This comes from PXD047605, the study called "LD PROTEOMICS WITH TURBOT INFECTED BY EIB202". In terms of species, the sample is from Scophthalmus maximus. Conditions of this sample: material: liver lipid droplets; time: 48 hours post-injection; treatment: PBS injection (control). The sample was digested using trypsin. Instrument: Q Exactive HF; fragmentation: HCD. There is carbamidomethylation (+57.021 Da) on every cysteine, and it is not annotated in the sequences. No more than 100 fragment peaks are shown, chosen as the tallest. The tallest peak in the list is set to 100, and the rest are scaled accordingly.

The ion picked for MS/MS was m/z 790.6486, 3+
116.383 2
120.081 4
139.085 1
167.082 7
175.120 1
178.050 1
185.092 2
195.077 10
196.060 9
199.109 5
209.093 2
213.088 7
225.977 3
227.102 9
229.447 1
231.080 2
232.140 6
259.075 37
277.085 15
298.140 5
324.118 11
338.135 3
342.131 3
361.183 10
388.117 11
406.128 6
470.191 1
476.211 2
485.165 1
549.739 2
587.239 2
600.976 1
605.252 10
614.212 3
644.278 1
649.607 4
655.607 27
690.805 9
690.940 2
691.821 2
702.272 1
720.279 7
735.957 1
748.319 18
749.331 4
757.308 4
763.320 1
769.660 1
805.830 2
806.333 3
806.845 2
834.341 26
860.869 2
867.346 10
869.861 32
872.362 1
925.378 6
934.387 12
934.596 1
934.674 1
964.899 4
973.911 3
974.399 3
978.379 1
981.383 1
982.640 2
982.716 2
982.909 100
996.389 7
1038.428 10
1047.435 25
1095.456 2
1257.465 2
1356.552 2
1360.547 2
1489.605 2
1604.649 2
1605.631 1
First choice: EM[Oxidation]EPEAGDDREVEFDEDEGR
Assignment confidence: 0.99
PTMs: oxidation on M2; Elemental formula: C94H140N26O44S; Mass error: +0.1 ppm; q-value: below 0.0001; Order not fixed by the main ion series: E1-M2, R10-E11
Fragment matches:
y17++ 982.909
b2-H2O+ 259.075
y15++ 869.861
y17+++ 655.607
y14++ 834.341
y18++ 1047.435
y12++ 748.319
b2+ 277.085
y16++ 934.387
b3-H2O+ 388.117
y5+ 605.252
y18-H2O++ 1038.428
y7+ 867.346
y3+ 361.183
int EP 227.102
y11++ 690.805
y6+ 720.279
y8+ 996.389
b2-CH4SO+ 213.088
y2+ 232.140
b3+ 406.128
y16-H2O++ 925.378
int PEA 298.140
int EP-CO 199.109
F immonium 120.081
y17-NH3++ 974.399
y13++ 13C 806.333
y17-H2O++ 973.911
b5-H2O+ 614.212
b3-CH4SO+ 342.131
y4+ 476.211
b11-H2O+ 1257.465
y13++ 805.830
y9+ 1095.456
y5-H2O+ 587.239
int EP-H2O 209.093
int PEAGD 470.191
y8-H2O+ 978.379
y6-H2O+ 702.272
y1+ 175.120
b4-H2O+ 485.165